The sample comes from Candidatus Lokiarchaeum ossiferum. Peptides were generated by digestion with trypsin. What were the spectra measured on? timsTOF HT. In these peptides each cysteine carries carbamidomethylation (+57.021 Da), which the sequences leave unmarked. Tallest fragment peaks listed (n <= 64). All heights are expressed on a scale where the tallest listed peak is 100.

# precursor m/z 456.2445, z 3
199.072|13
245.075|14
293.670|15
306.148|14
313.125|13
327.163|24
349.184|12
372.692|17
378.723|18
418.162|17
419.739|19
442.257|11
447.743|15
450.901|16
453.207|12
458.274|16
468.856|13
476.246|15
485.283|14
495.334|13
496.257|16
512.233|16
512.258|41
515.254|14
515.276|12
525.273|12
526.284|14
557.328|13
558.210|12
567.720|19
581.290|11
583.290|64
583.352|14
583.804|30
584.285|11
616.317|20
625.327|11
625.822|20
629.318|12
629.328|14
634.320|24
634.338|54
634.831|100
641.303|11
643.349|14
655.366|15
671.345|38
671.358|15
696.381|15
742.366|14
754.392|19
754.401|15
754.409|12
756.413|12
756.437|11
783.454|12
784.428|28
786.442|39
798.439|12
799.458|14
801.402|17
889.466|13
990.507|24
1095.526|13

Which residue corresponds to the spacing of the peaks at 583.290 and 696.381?
The gap amounts to 113.091; the matching residue is leucine or isoleucine (L/I) at residue mass 113.084.

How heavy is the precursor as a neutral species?
1365.712 Da, found by subtracting 1.00728 from the m/z and multiplying the difference by 3.

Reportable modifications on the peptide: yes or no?
No reportable modification.

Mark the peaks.
583.290 [y5], 512.258 [y4], 671.345 [b6], 583.804 [y10++], 784.428 [b7], 634.320 [y11++], 625.822 [y11-NH3++], 696.381 [y6], 485.283 [b4], 515.254 [internal-TRQE], 643.349 [a6], 349.184 [y3], 625.327 [y11-H2O++], 756.437 [a7]

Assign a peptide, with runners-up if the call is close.
#1 VTRQEGLAYAMK (99%)

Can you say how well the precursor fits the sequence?
Calc. m/z 456.2431, error +3.1 ppm.

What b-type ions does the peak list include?
b4, b6 and b7.

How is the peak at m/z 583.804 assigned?
m/z 583.804 is due to y10++, that is, the last 10 residues (RQEGLAYAMK), charge 2+.

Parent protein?
GTP-binding protein (NEF87_002033, A0ABY6HQG9), residues 271 to 282.